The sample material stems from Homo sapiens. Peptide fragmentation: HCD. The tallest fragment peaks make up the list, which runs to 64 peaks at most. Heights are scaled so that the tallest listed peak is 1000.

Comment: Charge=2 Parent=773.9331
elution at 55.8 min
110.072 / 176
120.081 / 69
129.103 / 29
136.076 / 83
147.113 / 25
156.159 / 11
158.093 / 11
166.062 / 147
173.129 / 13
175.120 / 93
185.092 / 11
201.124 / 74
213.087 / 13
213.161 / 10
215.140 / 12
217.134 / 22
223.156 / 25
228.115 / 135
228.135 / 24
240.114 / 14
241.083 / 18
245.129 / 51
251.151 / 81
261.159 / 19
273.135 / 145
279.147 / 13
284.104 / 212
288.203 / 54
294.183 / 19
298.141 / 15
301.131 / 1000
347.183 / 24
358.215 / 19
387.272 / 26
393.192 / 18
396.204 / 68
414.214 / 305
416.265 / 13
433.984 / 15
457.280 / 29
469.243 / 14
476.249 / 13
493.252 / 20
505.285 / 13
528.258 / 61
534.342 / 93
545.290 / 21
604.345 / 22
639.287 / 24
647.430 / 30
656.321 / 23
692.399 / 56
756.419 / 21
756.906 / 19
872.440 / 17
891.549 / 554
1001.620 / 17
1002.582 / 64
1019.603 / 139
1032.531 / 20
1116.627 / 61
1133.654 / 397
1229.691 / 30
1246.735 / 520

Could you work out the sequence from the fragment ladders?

Charge 2+ and m/z 773.9331 put the neutral mass of the precursor at 1545.852 Da.

Reading from the C-terminal end, the y series starts at water plus a proton (19.018):
y1 175.120: +156.102 = R
y2 288.203: +113.083 = L/I
y3 387.272: +99.069 = V
y4 534.342: +147.070 = F
y5 647.430: +113.088 = L/I
y7 891.549: +244.119 = tentatively F + P, or L/I + M, order unknown
y8 1019.603: +128.054 = Q
y9 1133.654: +114.051 = N
y10 1246.735: +113.081 = L/I
Beyond the last y ion, up to the whole peptide (MH+): 300.12 = tentatively H + Y, or N + W, order unknown

The b series goes from the N-terminus, and its starting value is a proton (1.007):
b2 301.131: +300.124 = tentatively H + Y, or N + W, order unknown
b3 414.214: +113.083 = L/I
b4 528.258: +114.044 = N
b5 656.321: +128.063 = Q

That gives [300.124]LNQ[244.119]LFVLR; these steps do not settle the rest. L stands for leucine or isoleucine, which have the same mass.

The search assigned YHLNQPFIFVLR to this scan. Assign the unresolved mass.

300.124 = YH (calculated 300.122)
244.119 = PF (calculated 244.121)
Calculated mass 1545.846 Da; observed 1545.852 Da.

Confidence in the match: confident, 99%
Ion assignments:
110.072  imm(H)
120.081  imm(F)
136.076  imm(Y)
158.093  y1-NH3+
175.120  y1+
213.161  int(VL)
217.134  int(PF-CO)
223.156  int(HL-CO)
228.135  int(LN)
245.129  int(PF)
251.151  int(HL)
261.159  int(FI)
273.135  a2+
288.203  y2+
301.131  b2+
358.215  int(PFI)
387.272  y3+
396.204  b3-H2O+
414.214  b3+
493.252  int(HLNQ)
505.285  int(PFIF)
528.258  b4+
534.342  y4+
639.287  b5-NH3+
647.430  y5+
656.321  b5+
692.399  y11++
891.549  y7+
1002.582  y8-NH3+
1019.603  y8+
1116.627  y9-NH3+
1133.654  y9+
1246.735  y10+